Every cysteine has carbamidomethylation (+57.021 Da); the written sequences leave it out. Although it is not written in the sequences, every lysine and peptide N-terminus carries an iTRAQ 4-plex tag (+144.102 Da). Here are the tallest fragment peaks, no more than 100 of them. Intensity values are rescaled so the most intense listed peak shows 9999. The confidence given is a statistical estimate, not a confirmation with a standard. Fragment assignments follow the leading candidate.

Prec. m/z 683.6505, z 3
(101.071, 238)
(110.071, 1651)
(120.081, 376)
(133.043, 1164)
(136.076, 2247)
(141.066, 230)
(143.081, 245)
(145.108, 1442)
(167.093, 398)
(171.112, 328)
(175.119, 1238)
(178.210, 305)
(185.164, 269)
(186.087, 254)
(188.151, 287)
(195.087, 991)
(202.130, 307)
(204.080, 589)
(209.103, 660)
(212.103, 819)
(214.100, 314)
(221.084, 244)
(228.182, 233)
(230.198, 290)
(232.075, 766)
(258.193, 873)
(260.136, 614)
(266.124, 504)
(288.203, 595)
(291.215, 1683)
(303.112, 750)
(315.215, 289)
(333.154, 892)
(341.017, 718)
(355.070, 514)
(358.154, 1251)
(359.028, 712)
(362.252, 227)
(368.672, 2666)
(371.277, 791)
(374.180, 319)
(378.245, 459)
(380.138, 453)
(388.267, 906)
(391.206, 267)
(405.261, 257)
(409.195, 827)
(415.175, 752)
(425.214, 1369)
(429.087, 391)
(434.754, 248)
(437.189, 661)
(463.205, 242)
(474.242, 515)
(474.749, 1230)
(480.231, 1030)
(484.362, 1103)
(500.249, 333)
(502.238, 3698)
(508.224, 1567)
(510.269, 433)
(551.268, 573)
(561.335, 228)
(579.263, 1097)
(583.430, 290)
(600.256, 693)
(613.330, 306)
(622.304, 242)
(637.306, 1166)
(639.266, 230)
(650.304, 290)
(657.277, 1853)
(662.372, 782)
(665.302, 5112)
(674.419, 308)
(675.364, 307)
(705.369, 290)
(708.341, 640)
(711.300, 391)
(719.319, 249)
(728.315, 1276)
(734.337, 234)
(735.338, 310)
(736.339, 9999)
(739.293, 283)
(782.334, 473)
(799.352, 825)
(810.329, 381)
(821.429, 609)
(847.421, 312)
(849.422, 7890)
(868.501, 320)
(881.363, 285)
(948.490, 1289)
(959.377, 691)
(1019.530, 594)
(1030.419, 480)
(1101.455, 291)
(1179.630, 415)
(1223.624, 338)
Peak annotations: 358.154: y_3+, 415.175: y_4+, 600.256: y_6+, 657.277: y_7+, 728.315: y_8+, 799.352: y_9+, 959.377: y_10+, 1030.419: y_11+, 1101.455: y_12+, 260.136: b_1+, 374.180: b_3+, 502.238: b_4+, 665.302: b_5+, 736.339: b_6+, 849.422: b_7+, 948.490: b_8+, 1019.530: b_9+, 474.242: a_4+, 637.306: a_5+, 708.341: a_6+, 821.429: a_7+, 143.081: internal-AA, 167.093: internal-GH-CO, 171.112: internal-VA, 186.087: internal-GQ, 195.087: internal-GH, 204.080: internal-AC-CO, 209.103: internal-HA, 232.075: internal-AC, 266.124: internal-GHA, 303.112: internal-AAC, 101.071: imm(Q), 110.071: imm(H), 133.043: imm(C(cam)), 136.076: imm(Y), 145.108: tag ion
Top hit: DGGQYALVAACAAGGQGHAM
Chance of being right: 0.99
Runners-up: nothing close
Molecular formula: C82[13C]3H133N26[15N]O28S2
Calculated mass: 2047.9326 Da
Mass error: -1.4 ppm
Protein: Trifunctional enzyme subunit beta, mitochondrial (Hadhb, Q99JY0)
Organism: Mus musculus
Cleavage: one end was not made by the enzyme
Stretches of unproven order: G15-Q16, H18-M20

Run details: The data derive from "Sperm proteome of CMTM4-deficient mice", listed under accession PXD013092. Taxonomy: Mus musculus. Sample conditions: material: sperm; itraq mix: Cmtm4 knockout and wild type. Protease used: trypsin. The mass spectrometer was Q Exactive.